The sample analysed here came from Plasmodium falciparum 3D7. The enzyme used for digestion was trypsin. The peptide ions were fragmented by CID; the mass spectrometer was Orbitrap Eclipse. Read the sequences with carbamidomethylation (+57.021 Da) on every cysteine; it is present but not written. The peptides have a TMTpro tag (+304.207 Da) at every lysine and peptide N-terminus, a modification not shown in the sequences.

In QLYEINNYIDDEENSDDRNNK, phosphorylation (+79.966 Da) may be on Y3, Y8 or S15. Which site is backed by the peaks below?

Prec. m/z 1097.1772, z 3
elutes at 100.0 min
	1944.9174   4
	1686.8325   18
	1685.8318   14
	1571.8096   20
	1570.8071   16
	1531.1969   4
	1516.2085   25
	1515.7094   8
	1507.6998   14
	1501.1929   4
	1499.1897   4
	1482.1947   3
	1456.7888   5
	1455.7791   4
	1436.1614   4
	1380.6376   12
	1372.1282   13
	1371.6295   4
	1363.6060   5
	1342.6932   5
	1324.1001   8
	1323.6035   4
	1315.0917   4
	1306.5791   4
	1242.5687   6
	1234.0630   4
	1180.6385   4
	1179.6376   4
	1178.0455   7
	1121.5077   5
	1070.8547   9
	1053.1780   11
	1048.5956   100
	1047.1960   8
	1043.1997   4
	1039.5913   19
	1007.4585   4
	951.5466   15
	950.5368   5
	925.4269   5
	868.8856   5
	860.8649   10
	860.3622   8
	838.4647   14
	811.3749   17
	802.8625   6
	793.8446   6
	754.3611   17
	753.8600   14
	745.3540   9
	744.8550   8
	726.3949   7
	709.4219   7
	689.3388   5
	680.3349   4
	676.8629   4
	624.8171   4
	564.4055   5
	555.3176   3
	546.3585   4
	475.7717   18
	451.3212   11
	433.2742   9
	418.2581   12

Modification site S15, peptide QLYEINNYIDDEENS[+79.9663]DDRNNK. Modification at S15 explains y11++ at 860.3622, b10 at 1570.8071 and b11 at 1685.8318; modification at Y8 does not. What is seen for b5 at 951.5466, b10 at 1570.8071 and b11 at 1685.8318 fits S15 and does not fit Y3.

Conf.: 99%
Peak identities:
m/z 451.32: y1
m/z 418.26: y4++
m/z 950.54: y5
m/z 475.77: y5++
m/z 860.36: y11++
m/z 433.27: b1
m/z 546.36: b2
m/z 709.42: b3
m/z 838.46: b4
m/z 951.55: b5
m/z 1179.64: b7
m/z 1342.69: b8
m/z 1455.78: b9
m/z 1570.81: b10
m/z 1685.83: b11
m/z 624.82: y8-H3PO4++
m/z 689.34: y9-H3PO4++
m/z 753.86: y10-H3PO4++
m/z 793.84: y10-H2O++
m/z 811.37: y11-H3PO4++
m/z 868.89: y12-H3PO4++
m/z 925.43: y13-H3PO4++
m/z 1323.60: y19-H3PO4++
m/z 754.36: y10-H3PO4++ 13C
m/z 860.86: y11++ 13C
m/z 1180.64: b7 13C
m/z 1324.10: y19-H3PO4++ 13C
m/z 1456.79: b9 13C
m/z 1571.81: b10 13C
m/z 1686.83: b11 13C